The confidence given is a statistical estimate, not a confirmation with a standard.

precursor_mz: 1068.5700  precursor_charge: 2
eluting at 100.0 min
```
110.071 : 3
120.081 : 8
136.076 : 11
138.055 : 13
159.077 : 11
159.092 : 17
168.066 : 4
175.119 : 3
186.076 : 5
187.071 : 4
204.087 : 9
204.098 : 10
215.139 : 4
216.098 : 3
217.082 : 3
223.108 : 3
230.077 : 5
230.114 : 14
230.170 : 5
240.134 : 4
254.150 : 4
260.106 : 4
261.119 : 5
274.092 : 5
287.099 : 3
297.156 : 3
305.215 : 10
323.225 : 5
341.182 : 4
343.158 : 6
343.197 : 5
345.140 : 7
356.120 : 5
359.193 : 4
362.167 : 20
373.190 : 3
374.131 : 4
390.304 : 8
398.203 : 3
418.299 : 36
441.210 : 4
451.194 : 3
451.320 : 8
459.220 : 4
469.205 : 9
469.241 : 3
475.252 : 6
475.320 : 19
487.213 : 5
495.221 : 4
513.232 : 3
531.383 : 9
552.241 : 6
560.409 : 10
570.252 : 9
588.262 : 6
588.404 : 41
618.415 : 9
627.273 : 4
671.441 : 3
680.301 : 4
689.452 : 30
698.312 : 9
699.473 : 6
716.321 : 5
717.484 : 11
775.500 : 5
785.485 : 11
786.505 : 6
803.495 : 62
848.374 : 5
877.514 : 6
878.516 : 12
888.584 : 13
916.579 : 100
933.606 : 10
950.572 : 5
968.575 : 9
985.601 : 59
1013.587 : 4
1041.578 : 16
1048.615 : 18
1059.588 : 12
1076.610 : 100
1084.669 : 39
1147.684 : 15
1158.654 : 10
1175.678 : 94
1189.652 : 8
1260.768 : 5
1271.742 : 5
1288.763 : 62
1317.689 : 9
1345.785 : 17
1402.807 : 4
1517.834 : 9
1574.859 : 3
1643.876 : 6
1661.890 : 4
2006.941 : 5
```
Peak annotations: y2 at 204.098 | y3 at 261.119 | y4 at 362.167 | y5 at 475.252 | y10 at 848.374 | b1 at 418.299 | b2 at 475.320 | b3 at 588.404 | b4 at 689.452 | b5 at 803.495 | b6 at 916.579 | b7 at 1076.610 | b8 at 1175.678 | b9 at 1288.763 | b10 at 1345.785 | b11 at 1402.807 | b12 at 1517.834 | b13 at 1574.859 | b14 at 1661.890 | y2-NH3 at 187.071 | y4-NH3 at 345.140 | y8-H2O at 716.321 | b4-H2O at 671.441 | b5-H2O at 785.485 | b7-NH3 at 1059.588 | b8-NH3 at 1158.654 | b9-NH3 at 1271.742 | b14-H2O at 1643.876 | a1 at 390.304 | a3 at 560.409 | a5 at 775.500 | a6 at 888.584 | a7 at 1048.615 | a8 at 1147.684 | a9 at 1260.768 | internal TG at 159.077 | internal IT at 215.139 | internal TN at 216.098 | internal GGD at 230.077 | internal TGA at 230.114 | internal C(+57.02)V at 260.106 | internal GGDG at 287.099 | internal LTGA at 343.197 | internal GSLT at 359.193 | internal LC(+57.02)V at 373.190 | whole tag at 305.215
Top hit: (+304.21)-LGITNLC(+57.02)VIGGDGSLTGAN
Reliability: 99%
Modified residues: a TMTpro tag on the N-terminus and carbamidomethylation on C7 | Monoisotopic mass: 2135.1217 Da | Error: +1.7 ppm | Explained intensity: 66% | Cleavages seen: 17 of 18 | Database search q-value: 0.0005 | Protein's organism: Rattus norvegicus | Measured neutral mass: 2135.125 Da | Peptide ends: one end was not made by the enzyme | Order not shown by the fragments: A18-N19

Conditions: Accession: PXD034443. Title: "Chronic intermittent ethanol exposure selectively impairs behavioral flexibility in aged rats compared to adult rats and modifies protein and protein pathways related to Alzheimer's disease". The sample was obtained from Rattus norvegicus. Sample details: material: hippocampus; time: young adult (8 weeks old at start); tmt mix: ethanol gavage and water gavage rats; fraction: 10. The digesting enzyme was trypsin. Data acquired on Q Exactive HF.